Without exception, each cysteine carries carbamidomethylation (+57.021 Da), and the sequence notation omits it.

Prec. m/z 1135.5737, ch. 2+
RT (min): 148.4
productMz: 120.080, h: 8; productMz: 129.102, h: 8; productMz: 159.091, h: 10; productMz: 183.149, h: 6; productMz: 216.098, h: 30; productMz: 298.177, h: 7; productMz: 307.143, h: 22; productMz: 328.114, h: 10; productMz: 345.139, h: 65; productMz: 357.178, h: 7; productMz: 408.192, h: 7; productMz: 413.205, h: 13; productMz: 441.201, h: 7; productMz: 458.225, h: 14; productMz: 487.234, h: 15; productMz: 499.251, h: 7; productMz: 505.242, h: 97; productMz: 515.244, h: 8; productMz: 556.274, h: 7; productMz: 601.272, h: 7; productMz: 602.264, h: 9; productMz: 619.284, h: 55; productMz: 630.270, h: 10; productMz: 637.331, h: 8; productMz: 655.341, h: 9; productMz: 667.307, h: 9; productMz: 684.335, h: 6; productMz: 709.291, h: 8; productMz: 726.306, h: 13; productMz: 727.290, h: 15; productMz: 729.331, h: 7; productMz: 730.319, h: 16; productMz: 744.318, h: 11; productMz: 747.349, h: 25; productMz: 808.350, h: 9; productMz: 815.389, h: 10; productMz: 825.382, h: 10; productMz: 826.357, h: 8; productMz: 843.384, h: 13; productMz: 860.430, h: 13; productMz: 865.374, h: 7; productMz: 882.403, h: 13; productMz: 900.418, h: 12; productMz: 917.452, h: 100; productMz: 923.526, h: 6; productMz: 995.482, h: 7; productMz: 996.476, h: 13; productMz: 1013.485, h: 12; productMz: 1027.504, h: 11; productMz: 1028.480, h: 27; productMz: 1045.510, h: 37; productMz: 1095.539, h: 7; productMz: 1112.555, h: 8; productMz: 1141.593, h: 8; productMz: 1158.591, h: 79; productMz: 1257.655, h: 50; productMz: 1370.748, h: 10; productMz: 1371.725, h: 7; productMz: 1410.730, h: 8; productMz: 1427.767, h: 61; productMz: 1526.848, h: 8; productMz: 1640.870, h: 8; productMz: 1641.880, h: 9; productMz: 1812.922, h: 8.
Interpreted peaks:
* 307.14 = y2
* 408.19 = y3
* 505.24 = y4
* 619.28 = y5
* 747.35 = y6
* 860.43 = y7
* 917.45 = y8
* 1045.51 = y9
* 1158.59 = y10
* 1257.66 = y11
* 1370.75 = y12
* 1427.77 = y13
* 1526.85 = y14
* 1640.87 = y16
* 1812.92 = y18
* 216.10 = b2
* 345.14 = b3
* 458.23 = b4
* 515.24 = b5
* 630.27 = b6
* 744.32 = b8
* 843.38 = b9
* 900.42 = b10
* 1013.49 = b11
* 1112.56 = b12
* 1410.73 = b15
* 129.10 = y1-H2O
* 487.23 = y4-H2O
* 601.27 = y5-H2O
* 602.26 = y5-NH3
* 729.33 = y6-H2O
* 730.32 = y6-NH3
* 1027.50 = y9-H2O
* 1028.48 = y9-NH3
* 328.11 = b3-NH3
* 441.20 = b4-NH3
* 726.31 = b8-H2O
* 727.29 = b8-NH3
* 825.38 = b9-H2O
* 826.36 = b9-NH3
* 882.40 = b10-H2O
* 995.48 = b11-H2O
* 996.48 = b11-NH3
* 1095.54 = b12-NH3
* 815.39 = a9
* 357.18 = int(NEL)
* 1641.88 = y16 M+1
Candidate sequences:
#1 TNELGDGGVGLVLQGLQNPTCK (99%)
Modifications: only the fixed ones; Bond coverage: 18 of 21; Order not fixed by the main ion series: T1-N2, C21-K22

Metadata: Protein digestion was performed with trypsin. Instrument: Orbitrap Fusion, HCD.